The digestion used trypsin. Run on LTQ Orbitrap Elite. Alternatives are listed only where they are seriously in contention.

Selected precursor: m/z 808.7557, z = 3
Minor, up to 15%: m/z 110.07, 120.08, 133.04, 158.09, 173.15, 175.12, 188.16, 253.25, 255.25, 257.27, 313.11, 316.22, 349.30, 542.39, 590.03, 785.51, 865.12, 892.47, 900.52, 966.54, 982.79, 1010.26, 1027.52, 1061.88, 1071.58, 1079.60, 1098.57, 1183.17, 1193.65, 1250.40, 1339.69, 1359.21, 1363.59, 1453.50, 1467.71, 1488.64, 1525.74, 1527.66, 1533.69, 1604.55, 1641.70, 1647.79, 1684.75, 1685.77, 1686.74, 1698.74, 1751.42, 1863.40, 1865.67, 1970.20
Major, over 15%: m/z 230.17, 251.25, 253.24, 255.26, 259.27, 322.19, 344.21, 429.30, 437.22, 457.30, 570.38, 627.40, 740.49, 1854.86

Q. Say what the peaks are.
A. 120.08 Imm-F | 133.04 Imm-C(cam) | 158.09 y1-NH3 | 175.12 y1 | 230.17 cleaved tag | 316.22 a1 | 322.19 y2 | 344.21 b1 | 429.30 a2 | 437.22 y3 | 457.30 b2 | 542.39 a3 | 570.38 b3 | 627.40 b4 | 740.49 b5 | 892.47 y5-NH3 | 900.52 b6 | 1071.58 b8 | 1079.60 y7 | 1193.65 y8 | 1467.71 y10 | 1684.75 y12 | 1685.77 y12 isotope | 1854.86 y14

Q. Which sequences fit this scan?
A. (tmt)-NLIGLC(cam)GNC(cam)NGIK(tmt)DDFR
Certainty: 99%
Lower-ranked matches: none

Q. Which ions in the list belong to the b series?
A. b1, b2, b3, b4, b5, b6 and b8.

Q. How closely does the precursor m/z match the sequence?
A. Expected m/z 808.7558; deviation -0.1 ppm.